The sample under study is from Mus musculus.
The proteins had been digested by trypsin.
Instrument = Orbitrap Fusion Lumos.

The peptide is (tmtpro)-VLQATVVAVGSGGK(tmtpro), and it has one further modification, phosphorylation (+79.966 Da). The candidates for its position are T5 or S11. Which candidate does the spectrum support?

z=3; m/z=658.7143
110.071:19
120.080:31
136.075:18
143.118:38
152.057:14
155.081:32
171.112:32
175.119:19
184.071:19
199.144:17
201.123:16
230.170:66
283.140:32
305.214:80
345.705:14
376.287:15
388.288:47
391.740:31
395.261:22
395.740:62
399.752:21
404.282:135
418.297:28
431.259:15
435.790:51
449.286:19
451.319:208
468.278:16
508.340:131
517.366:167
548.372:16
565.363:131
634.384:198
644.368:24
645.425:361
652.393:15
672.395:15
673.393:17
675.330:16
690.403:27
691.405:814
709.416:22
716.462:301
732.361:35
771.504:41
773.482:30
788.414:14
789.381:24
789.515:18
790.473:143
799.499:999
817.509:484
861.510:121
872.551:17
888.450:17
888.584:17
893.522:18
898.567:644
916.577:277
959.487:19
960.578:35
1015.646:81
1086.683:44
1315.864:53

b5 at 817.509, b6 at 916.577 and b7 at 1015.646: consistent with S11, not with T5. Site = S11; peptide = (tmtpro)-VLQATVVAVGS(ph)GGK(tmtpro).

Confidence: secure
Identified fragments: internal-VA-CO (143.12); internal-VA (171.11); internal-VV (199.14); internal-TV (201.12); whole tag (305.21); a1 (376.29); y6-H3PO4(2+) (395.74); b1 (404.28); y7-H3PO4(2+) (431.26); y1 (451.32); y2 (508.34); b2 (517.37); y3 (565.36); y4-H3PO4 (634.38); b3 (645.43); y5-H3PO4 (691.41); b4 (716.46); y4 (732.36); y5 (789.38); a5 (789.52); y6-H3PO4 (790.47); b5-H2O (799.50); b5 (817.51); y7-H3PO4 (861.51); y6 (888.45); a6 (888.58); b6-H2O (898.57); b6 (916.58); y7 (959.49); y8-H3PO4 (960.58); b7 (1015.65); b8 (1086.68)